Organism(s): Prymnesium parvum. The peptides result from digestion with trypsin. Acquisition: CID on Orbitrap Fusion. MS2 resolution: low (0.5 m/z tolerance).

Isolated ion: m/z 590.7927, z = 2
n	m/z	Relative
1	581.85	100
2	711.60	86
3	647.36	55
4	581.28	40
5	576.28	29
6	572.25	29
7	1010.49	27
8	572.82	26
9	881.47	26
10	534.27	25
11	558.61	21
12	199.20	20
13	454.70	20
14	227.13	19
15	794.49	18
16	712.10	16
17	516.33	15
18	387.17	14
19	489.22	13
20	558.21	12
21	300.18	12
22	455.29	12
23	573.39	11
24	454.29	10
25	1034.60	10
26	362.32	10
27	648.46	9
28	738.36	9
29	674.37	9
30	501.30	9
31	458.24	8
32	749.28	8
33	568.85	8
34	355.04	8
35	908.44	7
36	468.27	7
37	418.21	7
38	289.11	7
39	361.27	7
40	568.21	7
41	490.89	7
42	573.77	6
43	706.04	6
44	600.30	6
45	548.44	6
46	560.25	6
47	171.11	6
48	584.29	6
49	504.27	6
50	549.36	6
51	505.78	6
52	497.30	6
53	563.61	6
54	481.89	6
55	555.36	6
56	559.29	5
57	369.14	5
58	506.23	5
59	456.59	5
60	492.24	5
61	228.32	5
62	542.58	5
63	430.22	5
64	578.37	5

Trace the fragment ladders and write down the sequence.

With m/z 590.7927 and charge 2+, the precursor has a neutral mass of 1179.571 Da.

The y series is read from the C-terminus and starts from water plus a proton (19.018):
y 289.11: +270.09 = a gap consistent with N + R
y 418.21: +129.10 = E
y 489.22: +71.01 = A
y 576.28: +87.06 = S
y 647.36: +71.08 = A
y 794.49: +147.13 = F
y 881.47: +86.98 = S
y 1010.49: +129.02 = E
Interval from the last y ion to the full peptide (MH+): 170.09 = a gap consistent with A + V, or G + L/I

From the N-terminus, the b series, with one proton (1.007) as its origin:
b2 171.11: +170.10 = a gap consistent with A + V, or G + L/I
b3 300.18: +129.07 = E
b4 387.17: +86.99 = S
b5 534.27: +147.10 = F
b 1034.60: +500.33 = a gap, left open
Step from the final b ion to the whole peptide (MH+ - H2O): 127.97 = K/Q

The complement of y 289.11 lies 142.12 from b 1034.60: a gap consistent with A + A

Combined: (170.10 Da)ESFASAE(142.12 Da)(K/Q). These steps give only the mass of each gap.

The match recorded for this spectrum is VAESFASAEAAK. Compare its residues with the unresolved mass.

The gap of 170.10 is VA, calculated 170.106.
The gap of 142.12 is AA, calculated 142.074.
Calculated mass 1179.577 Da; observed 1179.571 Da.

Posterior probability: 99%
Ion assignments:
b2	171.11
y3	289.11
b3	300.18
b4-H2O	369.14
b4	387.17
y4	418.21
y5	489.22
y10++	505.78
b5-H2O	516.33
b5	534.27
y6-H2O	558.21
y6	576.28
precursor-H2O++	581.85
y7	647.36
y7 M+1	648.46
b7-H2O	674.37
y8	794.49
y9	881.47
y10	1010.49
b11	1034.60